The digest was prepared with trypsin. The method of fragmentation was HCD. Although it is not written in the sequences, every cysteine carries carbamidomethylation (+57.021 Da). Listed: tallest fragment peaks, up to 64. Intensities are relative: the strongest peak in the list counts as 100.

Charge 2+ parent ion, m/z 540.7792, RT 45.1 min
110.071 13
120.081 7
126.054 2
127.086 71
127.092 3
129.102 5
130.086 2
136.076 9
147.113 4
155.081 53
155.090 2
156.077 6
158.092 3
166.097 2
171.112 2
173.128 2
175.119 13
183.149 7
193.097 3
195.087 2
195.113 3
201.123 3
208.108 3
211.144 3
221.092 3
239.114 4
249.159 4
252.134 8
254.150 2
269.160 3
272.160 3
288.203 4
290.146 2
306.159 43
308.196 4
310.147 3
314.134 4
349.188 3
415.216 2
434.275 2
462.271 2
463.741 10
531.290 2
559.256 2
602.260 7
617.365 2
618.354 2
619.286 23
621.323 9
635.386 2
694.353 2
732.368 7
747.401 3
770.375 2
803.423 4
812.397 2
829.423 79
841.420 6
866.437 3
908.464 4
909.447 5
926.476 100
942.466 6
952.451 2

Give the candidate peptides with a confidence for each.
GPPPLPTDMR (prob. 99%)

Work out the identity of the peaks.
926.476 [y8] | 829.423 [y7] | 127.086 [a2] | 155.081 [b2] | 306.159 [y2] | 619.286 [y5] | 175.119 [y1] | 463.741 [y8 2+] | 621.323 [int(PPLPTD)] | 252.134 [b3] | 732.368 [y6] | 602.260 [y5-NH3] | 183.149 [int(PL-CO)] | 909.447 [y8-NH3] | 314.134 [int(PTD)] | 308.196 [int(PPL)] | 908.464 [y8-H2O] | 158.092 [y1-NH3] | 310.147 [y5 2+] | 349.188 [b4] | 195.113 [int(PP)] | 211.144 [int(PL)] | 415.216 [y7 2+] | 812.397 [y7-NH3] | 462.271 [b5] | 434.275 [a5]

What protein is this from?
Vacuolar fusion protein MON1 homolog A (MON1A, Q86VX9), residues 176 to 185.

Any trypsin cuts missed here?
Missed sites: 0.